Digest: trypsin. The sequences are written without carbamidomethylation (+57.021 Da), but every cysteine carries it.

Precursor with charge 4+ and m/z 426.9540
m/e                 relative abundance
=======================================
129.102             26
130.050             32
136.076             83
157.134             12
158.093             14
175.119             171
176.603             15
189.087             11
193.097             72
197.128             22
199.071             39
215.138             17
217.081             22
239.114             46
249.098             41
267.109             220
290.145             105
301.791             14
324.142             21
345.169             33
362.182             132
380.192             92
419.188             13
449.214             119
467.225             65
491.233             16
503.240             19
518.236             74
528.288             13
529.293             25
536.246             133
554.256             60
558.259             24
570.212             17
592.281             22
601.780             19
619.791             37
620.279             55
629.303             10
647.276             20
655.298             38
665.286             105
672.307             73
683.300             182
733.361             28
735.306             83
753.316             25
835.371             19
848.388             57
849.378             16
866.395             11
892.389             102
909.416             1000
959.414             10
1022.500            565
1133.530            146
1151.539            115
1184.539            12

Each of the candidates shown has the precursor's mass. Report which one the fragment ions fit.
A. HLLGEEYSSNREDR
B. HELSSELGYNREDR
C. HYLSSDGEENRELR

Option B: HELSSELGYNREDR. b and y ions with a match: 4 for A, 13 for B and 1 for C.

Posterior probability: 0.99
Identified fragments:
ion	m/z
y1	175.119
y2	290.145
y3	419.188
y5²⁺	345.169
y7	909.416
y8	1022.500
y9	1151.539
y10²⁺	619.791
b2	267.109
b3	380.192
b4	467.225
b5	554.256
b6	683.300
y1-NH3	158.093
y4-NH3	558.259
y5-NH3	672.307
y6-NH3	835.371
y7-NH3	892.389
y8-NH3²⁺	503.240
y9-H2O	1133.530
b2-H2O	249.098
b3-H2O	362.182
b4-H2O	449.214
b5-H2O	536.246
b6-H2O	665.286
a2	239.114
internal-SE-CO	189.087
internal-SE-H2O	199.071
internal-SE	217.081
internal-GYNR	491.233
Y immonium	136.076